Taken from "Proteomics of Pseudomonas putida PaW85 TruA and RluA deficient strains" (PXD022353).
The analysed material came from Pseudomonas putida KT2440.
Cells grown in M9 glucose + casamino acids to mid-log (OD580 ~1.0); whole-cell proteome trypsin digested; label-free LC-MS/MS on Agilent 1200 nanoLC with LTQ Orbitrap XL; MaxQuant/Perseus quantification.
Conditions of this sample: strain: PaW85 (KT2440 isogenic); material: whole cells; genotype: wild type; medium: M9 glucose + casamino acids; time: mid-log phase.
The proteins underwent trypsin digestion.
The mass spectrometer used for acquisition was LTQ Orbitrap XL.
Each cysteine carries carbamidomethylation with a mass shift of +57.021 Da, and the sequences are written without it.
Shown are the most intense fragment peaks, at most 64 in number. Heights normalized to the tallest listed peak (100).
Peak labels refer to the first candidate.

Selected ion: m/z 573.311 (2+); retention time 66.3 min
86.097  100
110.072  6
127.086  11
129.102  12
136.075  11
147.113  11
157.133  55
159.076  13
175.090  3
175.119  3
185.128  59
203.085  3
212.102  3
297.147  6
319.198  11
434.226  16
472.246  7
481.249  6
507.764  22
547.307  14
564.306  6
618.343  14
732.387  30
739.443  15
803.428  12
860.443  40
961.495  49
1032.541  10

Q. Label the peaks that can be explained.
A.
m/z 147.113: y1 +K
m/z 319.198: y3 +TA
m/z 434.226: y4 +D
m/z 547.307: y5 +L
m/z 618.343: y6 +A
m/z 732.387: y7 +N
m/z 803.428: y8 +A
m/z 860.443: y9 +G
m/z 961.495: y10 +T
m/z 481.249: y10(2+)
m/z 1032.541: y11 +A
m/z 185.128: b2 +LA
m/z 129.102: y1-H2O
m/z 472.246: y10-H2O(2+)
m/z 507.764: y11-H2O(2+)
m/z 157.133: a2
m/z 564.306: parent-H2O(2+)
m/z 159.076: TG internal
m/z 86.097: Imm-L/I

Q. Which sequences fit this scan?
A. LATGANALDTAK (0.99)

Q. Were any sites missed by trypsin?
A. Missed cleavages: none.

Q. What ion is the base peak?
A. The ion Imm-L/I accounts for m/z 86.097: the immonium ion of leucine or isoleucine.

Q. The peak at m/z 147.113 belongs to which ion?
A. Identity of m/z 147.113: y1 - the last residue (K), charge 1+.

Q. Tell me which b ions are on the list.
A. b2.